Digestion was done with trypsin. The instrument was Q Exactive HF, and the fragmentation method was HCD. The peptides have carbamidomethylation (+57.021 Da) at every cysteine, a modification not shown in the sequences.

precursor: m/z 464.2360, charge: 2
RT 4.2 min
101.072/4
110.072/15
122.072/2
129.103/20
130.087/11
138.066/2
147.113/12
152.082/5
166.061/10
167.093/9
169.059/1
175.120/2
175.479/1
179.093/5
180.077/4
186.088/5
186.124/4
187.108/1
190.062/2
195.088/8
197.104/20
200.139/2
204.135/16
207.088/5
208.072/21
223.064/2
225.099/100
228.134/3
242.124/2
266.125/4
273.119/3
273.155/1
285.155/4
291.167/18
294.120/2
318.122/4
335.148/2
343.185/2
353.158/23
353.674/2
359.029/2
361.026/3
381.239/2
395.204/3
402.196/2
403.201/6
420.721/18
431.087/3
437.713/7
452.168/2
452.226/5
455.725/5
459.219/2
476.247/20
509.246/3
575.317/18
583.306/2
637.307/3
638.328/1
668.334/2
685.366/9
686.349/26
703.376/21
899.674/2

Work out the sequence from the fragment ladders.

The precursor ion (m/z 464.2360, charge 2+) has a neutral mass of 926.457 Da.

y-ion ladder, read starting at the C-terminus, from H2O plus a proton (19.018):
y1 147.113: +128.095 = K
y2 204.135: +57.022 = G
y3 291.167: +87.032 = S
y5 476.247: +185.080 = possibly A + N, or G + Q
y6 575.317: +99.070 = V
y7 703.376: +128.059 = Q
The gap from the last y ion to the whole peptide (MH+) is 224.09, which corresponds to possibly H + S

The b series goes from the N-terminus, and its starting value is a proton (1.007):
b2 225.099: +224.092 = possibly H + S
b3 353.158: +128.059 = Q
b4 452.226: +99.068 = V
b5 509.246: +57.020 = G
b6 637.307: +128.061 = Q
Final b -> MH+ less water: 272.15 = an unresolved gap

Putting the steps together: <224.092>QVGQSGK. This is not a full sequence.

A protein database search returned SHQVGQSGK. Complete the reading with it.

SH accounts for the 224.092 gap (calc. 224.091).
Calculated mass 926.457 Da; observed 926.457 Da.

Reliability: 99%
Interpreted peaks:
Imm-Q	101.072
Imm-H	110.072
y1-H2O	129.103
y1-NH3	130.087
y1	147.113
int. GQ	186.088
y2-H2O	186.124
y2-NH3	187.108
a2	197.104
int. QV-CO	200.139
y2	204.135
b2-H2O	207.088
b2	225.099
int. QV	228.134
int. HQ	266.125
int. GQS	273.119
y3-H2O	273.155
int. QVG	285.155
y3	291.167
b3-H2O	335.148
y7-H2O^2+	343.185
b3	353.158
y4-NH3	402.196
y8^2+	420.721
b4	452.226
precursor-NH3^2+	455.725
y5-NH3	459.219
y5	476.247
b5	509.246
y6	575.317
b6	637.307
y7-H2O	685.366
y7-NH3	686.349
y7	703.376